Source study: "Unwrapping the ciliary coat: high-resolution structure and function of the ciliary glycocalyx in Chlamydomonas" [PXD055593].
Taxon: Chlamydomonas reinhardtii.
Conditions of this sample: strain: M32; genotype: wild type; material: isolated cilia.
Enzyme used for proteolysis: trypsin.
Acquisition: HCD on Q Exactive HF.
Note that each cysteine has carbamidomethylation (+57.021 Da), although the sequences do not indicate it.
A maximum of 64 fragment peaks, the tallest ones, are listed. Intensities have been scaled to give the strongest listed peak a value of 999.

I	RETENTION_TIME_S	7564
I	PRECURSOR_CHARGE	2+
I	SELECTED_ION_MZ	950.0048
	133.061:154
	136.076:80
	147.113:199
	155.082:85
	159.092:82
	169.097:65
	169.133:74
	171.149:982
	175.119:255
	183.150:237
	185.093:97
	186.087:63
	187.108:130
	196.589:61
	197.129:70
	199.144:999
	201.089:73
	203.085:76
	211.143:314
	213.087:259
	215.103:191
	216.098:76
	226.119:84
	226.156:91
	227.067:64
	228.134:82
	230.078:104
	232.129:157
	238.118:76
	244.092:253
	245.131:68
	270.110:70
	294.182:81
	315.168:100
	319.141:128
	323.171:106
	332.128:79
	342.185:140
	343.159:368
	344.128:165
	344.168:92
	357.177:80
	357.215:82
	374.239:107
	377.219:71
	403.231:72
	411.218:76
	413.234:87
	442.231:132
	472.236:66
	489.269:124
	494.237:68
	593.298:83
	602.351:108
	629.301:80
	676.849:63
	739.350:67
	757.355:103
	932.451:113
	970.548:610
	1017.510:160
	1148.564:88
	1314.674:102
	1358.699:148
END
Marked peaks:
  147.113 y1
  171.149 a2
  199.144 b2
  332.128 int MAE
  342.185 int PLM
  343.159 int VDQ
  357.177 int QID
  357.215 y3-NH3
  374.239 y3
  413.234 b4
  442.231 int VVDQ
  472.236 y4-NH3
  489.269 y4
  602.351 y5
  1017.510 y9
  1148.564 y10
  1358.699 y12
Peptide candidates:
1. VVVDQPLMAESQIDNLK (almost certain, 99%)
Mods: none
Chemical formula: C82H139N21O28S
Theoretical neutral mass: 1897.9819 Da
Error: +6.9 ppm
Explained intensity: 41%
Bonds covered: 9 of 16
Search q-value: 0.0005
Organism: Chlamydomonas reinhardtii
Precursor neutral mass: 1897.995 Da